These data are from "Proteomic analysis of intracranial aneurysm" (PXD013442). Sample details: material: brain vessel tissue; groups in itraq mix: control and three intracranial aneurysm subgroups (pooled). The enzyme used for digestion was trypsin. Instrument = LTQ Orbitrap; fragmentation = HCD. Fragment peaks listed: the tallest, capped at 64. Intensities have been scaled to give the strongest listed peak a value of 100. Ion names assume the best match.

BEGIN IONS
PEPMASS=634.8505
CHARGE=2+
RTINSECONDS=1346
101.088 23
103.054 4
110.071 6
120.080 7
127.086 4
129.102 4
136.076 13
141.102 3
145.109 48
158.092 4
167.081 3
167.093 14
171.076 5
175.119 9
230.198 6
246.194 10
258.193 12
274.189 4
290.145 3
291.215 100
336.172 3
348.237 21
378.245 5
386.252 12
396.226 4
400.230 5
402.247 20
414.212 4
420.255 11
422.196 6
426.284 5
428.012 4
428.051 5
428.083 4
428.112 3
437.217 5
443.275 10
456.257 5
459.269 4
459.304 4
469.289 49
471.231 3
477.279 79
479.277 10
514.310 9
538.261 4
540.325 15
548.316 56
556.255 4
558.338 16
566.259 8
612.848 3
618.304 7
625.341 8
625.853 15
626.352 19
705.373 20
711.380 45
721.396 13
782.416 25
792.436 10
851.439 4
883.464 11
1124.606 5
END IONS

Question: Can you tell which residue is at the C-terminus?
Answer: That is lysine (K).

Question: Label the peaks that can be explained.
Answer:
291.215 → y1+
420.255 → y2+
477.279 → y3+
548.316 → y4+
711.380 → y5+
782.416 → y6+
883.464 → y7+
258.193 → b1+
386.252 → b2+
558.338 → b4+
721.396 → b5+
792.436 → b6+
274.189 → y1-NH3+
402.247 → y2-H2O+
459.269 → y3-H2O+
469.289 → b3-H2O+
540.325 → b4-H2O+
230.198 → a1+
459.304 → a3+
625.853 → prec-H2O++
136.076 → immonium Y
145.109 → intact tag
626.352 → prec-H2O++ iso1

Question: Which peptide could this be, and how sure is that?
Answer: [+144.1021]-LQTAYAGEK[+144.1021]
How sure: probable

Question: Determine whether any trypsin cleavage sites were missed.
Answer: No.

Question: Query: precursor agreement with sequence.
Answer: The mass error is -11.9 ppm, as the calculated m/z is 634.8581.

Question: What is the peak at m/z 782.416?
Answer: The ion at m/z 782.416 is y6+, corresponding to the last 6 residues (AYAGEK), charge 1+.

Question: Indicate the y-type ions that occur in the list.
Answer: y1, y2, y3, y4, y5, y6 and y7.